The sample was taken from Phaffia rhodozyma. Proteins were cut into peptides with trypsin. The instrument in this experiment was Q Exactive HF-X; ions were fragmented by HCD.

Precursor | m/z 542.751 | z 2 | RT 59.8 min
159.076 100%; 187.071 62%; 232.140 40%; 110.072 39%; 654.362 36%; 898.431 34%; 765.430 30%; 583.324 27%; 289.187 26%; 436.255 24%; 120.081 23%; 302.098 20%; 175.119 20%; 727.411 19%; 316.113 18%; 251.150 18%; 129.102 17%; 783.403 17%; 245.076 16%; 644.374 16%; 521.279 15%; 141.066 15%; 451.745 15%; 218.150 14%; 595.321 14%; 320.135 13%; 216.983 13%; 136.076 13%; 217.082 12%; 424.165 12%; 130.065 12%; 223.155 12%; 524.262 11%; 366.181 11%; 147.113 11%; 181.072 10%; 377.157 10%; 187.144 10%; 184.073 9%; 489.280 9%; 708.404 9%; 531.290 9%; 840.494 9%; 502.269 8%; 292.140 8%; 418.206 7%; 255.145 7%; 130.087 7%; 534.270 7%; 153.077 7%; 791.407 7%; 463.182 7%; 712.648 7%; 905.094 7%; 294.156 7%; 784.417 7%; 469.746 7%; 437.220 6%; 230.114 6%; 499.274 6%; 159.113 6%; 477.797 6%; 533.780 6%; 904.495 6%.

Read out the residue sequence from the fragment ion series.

Taking the precursor at m/z 542.751 with its charge of 2+, we get a neutral mass of 1083.487 Da.

From a start of water plus a proton (19.018), the y ions read from the C-terminal end:
y1 147.113: +128.095 = K
y2 218.150: +71.037 = A
y3 289.187: +71.037 = A
y4 436.255: +147.068 = F
y5 583.324: +147.069 = F
y6 654.362: +71.038 = A
y7 783.403: +129.041 = E
y8 898.431: +115.028 = D
The whole peptide (MH+) lies 186.06 above the last y ion, matching possibly W, or A + D, or E + G

From a start of one proton (1.007), the b ions read from the N-terminal end:
b? 187.071: +186.064 = possibly W, or A + D, or E + G
b? 302.098: +115.027 = D

The steps fix [186.064]DEAFFAAK, where a mass stands for residues that they leave open.

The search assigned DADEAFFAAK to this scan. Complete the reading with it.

DA accounts for the 186.064 gap (calc. 186.064).
Whole peptide: calculated 1083.487 Da, measured 1083.487.

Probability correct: 99%
Labelled peaks: {"y1": 147.113, "y2": 218.150, "y3": 289.187, "y4": 436.255, "y5": 583.324, "y6": 654.362, "y7": 783.403, "y8": 898.431, "b2": 187.071, "b3": 302.098, "y1-H2O": 129.102, "y1-NH3": 130.087, "a2": 159.076, "int(ADE)": 316.113, "int(AFF)": 366.181, "int(AFFA)": 437.220, "int(DEAF)": 463.182, "imm. F": 120.081}